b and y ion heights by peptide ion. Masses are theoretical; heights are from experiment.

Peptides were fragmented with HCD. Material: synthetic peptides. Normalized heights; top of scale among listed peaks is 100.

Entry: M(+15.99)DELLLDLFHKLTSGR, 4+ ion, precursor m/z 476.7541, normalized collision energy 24
175.119	1	y(1)
263.070	7	b(2)
315.847	2	y(8)+++
319.172	5	y(3)
331.203	4	y(6)++
353.542	9	y(9)+++
391.884	10	y(10)+++
392.112	11	b(3)
399.733	15	y(7)++
420.220	7	y(4)
429.579	27	y(11)+++
467.273	14	y(12)+++
473.267	35	y(8)++
495.599	2	b(12)+++
504.968	5	y(13)+++
505.196	28	b(4)
529.809	22	y(9)++
533.304	6	y(5)
547.982	3	y(14)+++
586.325	5	y(15)+++
587.322	100	y(10)++
618.280	28	b(5)
643.864	39	y(11)++
661.399	4	y(6)
700.406	9	y(12)++
731.364	2	b(6)
756.948	2	y(13)++
846.391	7	b(7)

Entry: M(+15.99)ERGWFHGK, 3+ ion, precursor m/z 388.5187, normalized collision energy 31
147.113	70	y(1)
171.100	40	y(3)++
204.134	100	y(2)
244.634	14	y(4)++
341.193	98	y(3)
366.185	31	y(6)++
444.235	25	y(7)++
488.262	49	y(4)
490.208	5	b(4)
508.757	48	y(8)++
676.287	23	b(5)
823.356	23	b(6)

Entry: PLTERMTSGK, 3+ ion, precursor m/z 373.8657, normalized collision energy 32
147.113	89	y(1)
204.134	45	y(2)
211.144	20	b(2)
291.166	27	y(3)
299.171	5	b(5)++
312.192	3	b(3)
340.181	7	y(6)++
364.692	2	b(6)++
392.214	13	y(4)
404.703	10	y(7)++
415.215	5	b(7)++
441.234	1	b(4)
455.227	100	y(8)++
458.731	1	b(8)++
487.242	2	b(9)++
511.769	67	y(9)++
523.254	8	y(5)
597.336	1	b(5)
679.356	14	y(6)
808.398	21	y(7)
829.424	2	b(7)
909.446	32	y(8)